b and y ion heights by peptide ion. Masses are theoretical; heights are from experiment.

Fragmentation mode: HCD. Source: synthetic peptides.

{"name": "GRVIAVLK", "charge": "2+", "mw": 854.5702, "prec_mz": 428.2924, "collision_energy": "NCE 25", "productMz": [147.1128,214.1299,260.1969,298.6976,359.2653,426.2823,430.3024,497.3195,596.3879,642.4549,709.4719], "i": [47,2,31,4,3,3,2,18,100,3,82], "annotation": ["y1","b2","y2","b6^2+","y3","b4","y4","b5","b6","y6","b7"]}

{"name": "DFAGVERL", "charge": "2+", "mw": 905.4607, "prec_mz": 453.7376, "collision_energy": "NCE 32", "productMz": [263.1026,288.2030,334.1397,391.1612,417.2456,516.3140,573.3355,644.3726], "i": [29,6,4,2,12,10,71,100], "annotation": ["b2","y2","b3","b4","y3","y4","y5","y6"]}

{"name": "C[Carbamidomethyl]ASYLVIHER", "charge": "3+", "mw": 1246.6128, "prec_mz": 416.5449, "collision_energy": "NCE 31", "productMz": [175.1190,221.1139,232.0750,277.6559,304.1616,319.1071,327.1901,383.7321,441.2205,465.2638,482.1704,508.7798,544.2984,554.3045,595.2545,653.3729,766.4570,929.5203], "i": [23,23,13,16,16,10,14,19,78,7,4,7,3,100,5,70,43,4], "annotation": ["y1","y3^2+","b2","y4^2+","y2","b3","y5^2+","y6^2+","y3","y7^2+","b4","y8^2+","y9^2+","y4","b5","y5","y6","y7"]}

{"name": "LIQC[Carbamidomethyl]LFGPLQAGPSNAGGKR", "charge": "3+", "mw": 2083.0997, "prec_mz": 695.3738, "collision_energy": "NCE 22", "productMz": [227.1754,355.2340,393.7145,422.2252,457.7438,515.2646,521.7731,626.8415,628.3487,655.3522,689.3689,728.8864,775.4171,785.4285,786.4217,832.4386,843.4431,865.4438,914.4802,929.4913,986.0151,1042.5388], "i": [29,27,5,5,5,12,5,20,21,92,4,100,16,40,20,5,6,82,5,87,4,2], "annotation": ["b2","b3","y8^2+","y9^2+","y10^2+","b4","y11^2+","y13^2+","b5","y14^2+","y7","y15^2+","b6","y16^2+","y8","b7","y9","y17^2+","y10","b8","y19^2+","y11"]}

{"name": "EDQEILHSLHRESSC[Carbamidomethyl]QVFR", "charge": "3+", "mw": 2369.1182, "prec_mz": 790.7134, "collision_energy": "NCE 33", "productMz": [175.1190,373.1354,502.1780,584.7800,653.3094,709.8515,753.3676,796.3770,821.8970,878.4390,883.4091,934.9810,999.5023,1012.4517,1063.5316,1121.0450], "i": [20,15,16,7,16,12,57,4,100,94,8,47,30,9,8,6], "annotation": ["y1","b3","b4","y9^2+","y10^2+","y11^2+","y12^2+","y6","y13^2+","y14^2+","y7","y15^2+","y16^2+","y8","y17^2+","y18^2+"]}

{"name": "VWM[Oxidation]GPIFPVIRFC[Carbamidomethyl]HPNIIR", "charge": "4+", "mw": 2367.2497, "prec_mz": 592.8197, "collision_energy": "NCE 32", "productMz": [175.1190,286.1550,306.6950,401.2871,433.1904,490.2119,507.9539,515.3300,556.9767,606.8246,612.3828,627.0223,646.0295,663.3666,695.0413,700.3487,712.9008,749.4417,761.4272,834.9614,891.5034,940.0298,968.5405], "i": [5,18,11,2,4,2,8,3,7,1,8,10,8,4,5,2,4,1,100,54,13,11,10], "annotation": ["y1","b2","y5^2+","y3","b3","b4","y12^3+","y4","y13^3+","y9^2+","y5","y15^3+","y16^3+","y10^2+","y17^3+","b6","y11^2+","y6","y12^2+","y13^2+","y14^2+","y15^2+","y16^2+"]}

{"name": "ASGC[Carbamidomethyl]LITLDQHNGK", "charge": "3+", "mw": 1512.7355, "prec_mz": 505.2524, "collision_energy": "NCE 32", "productMz": [147.1128,159.0764,204.1343,292.1510,318.1772,349.6645,376.1285,406.2065,455.2361,456.7303,489.2126,513.2723,569.8144,583.2947,602.2966,649.8297,678.3405,698.3217,721.8564,811.4057,912.4534,1025.5375,1138.6215], "i": [3,27,9,2,18,5,5,11,23,35,5,27,17,19,1,7,13,48,8,36,100,34,11], "annotation": ["y1","b2","y2","y5^2+","y3","y6^2+","b4","y7^2+","y4","y8^2+","b5","y9^2+","y10^2+","y5","b6","y11^2+","y12^2+","y6","y13^2+","y7","y8","y9","y10"]}

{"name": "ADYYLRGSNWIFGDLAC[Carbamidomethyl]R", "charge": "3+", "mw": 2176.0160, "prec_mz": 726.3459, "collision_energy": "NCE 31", "productMz": [175.1190,187.0713,335.1496,350.1347,406.1867,419.6974,519.2708,520.7434,613.7831,634.2977,670.3251,691.3192,698.3273,776.3779,782.3832,832.9199,838.3876,839.4046,914.4516,926.4366,951.4717,995.9833,1040.4796,1053.4967,1226.5588,1339.6429], "i": [6,3,2,4,8,4,19,3,7,11,1,43,1,3,3,4,100,23,8,2,13,7,28,1,34,9], "annotation": ["y1","b2","y2","b3","y3","y7^2+","y4","b9^2+","b10^2+","y5","b11^2+","y6","y12^2+","y13^2+","b6","y14^2+","y7","b7","y15^2+","b8","y8","y16^2+","b9","y17^2+","b10","b11"]}

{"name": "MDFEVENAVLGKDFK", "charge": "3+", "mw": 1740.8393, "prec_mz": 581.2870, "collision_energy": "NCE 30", "productMz": [147.1128,247.0747,294.1812,354.2080,394.1431,403.7422,409.2082,439.2607,496.2822,523.1857,537.3031,560.8035,594.3246,610.3377,622.2542,674.8590,707.4086,748.3932,751.2967,805.9067,865.3397,877.5142,936.3768,991.5571,1120.5997,1219.6681], "i": [21,100,91,6,18,4,17,3,9,13,7,25,54,61,6,39,71,70,2,61,4,16,7,21,22,12], "annotation": ["y1","b2","y2","y6^2+","b3","y7^2+","y3","y8^2+","y9^2+","b4","y4","y10^2+","y5","y11^2+","b5","y12^2+","y6","y13^2+","b6","y14^2+","b7","y8","b8","y9","y10","y11"]}